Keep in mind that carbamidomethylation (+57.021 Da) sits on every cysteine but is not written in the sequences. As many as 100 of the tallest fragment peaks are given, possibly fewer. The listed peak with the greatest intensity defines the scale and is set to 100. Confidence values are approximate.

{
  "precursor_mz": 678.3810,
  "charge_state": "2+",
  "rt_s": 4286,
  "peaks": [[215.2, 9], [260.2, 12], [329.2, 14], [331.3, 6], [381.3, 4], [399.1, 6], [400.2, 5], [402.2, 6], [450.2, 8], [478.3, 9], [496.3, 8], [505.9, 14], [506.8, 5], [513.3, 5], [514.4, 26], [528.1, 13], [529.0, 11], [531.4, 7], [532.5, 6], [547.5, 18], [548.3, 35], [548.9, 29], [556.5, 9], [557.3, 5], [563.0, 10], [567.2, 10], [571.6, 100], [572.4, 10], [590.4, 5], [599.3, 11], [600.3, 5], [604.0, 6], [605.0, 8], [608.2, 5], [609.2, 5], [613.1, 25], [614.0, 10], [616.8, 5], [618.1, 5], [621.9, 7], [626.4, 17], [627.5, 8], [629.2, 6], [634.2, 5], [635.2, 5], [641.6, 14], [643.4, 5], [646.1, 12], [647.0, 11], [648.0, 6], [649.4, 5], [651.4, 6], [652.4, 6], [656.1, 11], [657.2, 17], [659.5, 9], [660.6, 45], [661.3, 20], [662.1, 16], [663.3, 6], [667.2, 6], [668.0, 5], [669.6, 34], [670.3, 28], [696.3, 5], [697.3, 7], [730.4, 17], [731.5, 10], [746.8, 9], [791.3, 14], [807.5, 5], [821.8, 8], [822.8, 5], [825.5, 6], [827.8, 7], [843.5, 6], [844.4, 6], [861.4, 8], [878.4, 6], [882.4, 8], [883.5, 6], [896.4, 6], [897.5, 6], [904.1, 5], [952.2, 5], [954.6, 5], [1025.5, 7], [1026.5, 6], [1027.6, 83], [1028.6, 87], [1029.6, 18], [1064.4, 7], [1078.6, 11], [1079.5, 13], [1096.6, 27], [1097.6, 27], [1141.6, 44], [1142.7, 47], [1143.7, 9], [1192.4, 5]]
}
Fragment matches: 260.2 (y2), 331.3 (y3), 402.2 (y4), 531.4 (y5), 659.5 (y6), 730.4 (y7), 843.5 (y8), 1027.6 (y10), 1141.6 (y11), 571.6 (y11²⁺), 215.2 (b2), 329.2 (b3), 626.4 (b6), 697.3 (b7), 954.6 (b9), 1025.5 (b10), 1096.6 (b11), 613.1 (b12²⁺), 496.3 (b5-NH3), 807.5 (b8-H2O), 1078.6 (b11-H2O), 1079.5 (b11-NH3), 514.4 (y10²⁺ or y5-NH3), 669.6 (prec-H2O²⁺), 627.5 (b6+i), 731.5 (y7+i), 1026.5 (b10+i)
First choice: TLNPSLAQEAAKL
Estimated probability: 99%
Other candidates: n/a
Mods: none
Elemental formula: C59H102N16O20
Monoisotopic mass: 1354.7456 Da
Explained intensity: 39%
Cleavages seen: 10 of 12
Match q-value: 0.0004
From protein: Sushi domain-containing protein 2 (SUSD2, Q9UGT4)
Protein positions: 670-682
Termini: one end was not made by the enzyme

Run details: Sample origin: Homo sapiens. Recorded for this sample: method: Orbitrap Fusion Lumos, chymotrypsin digest, CID. The sample was digested using chymotrypsin. Fragmentation by CID. The fragment scans are low resolution (about ±0.5 m/z).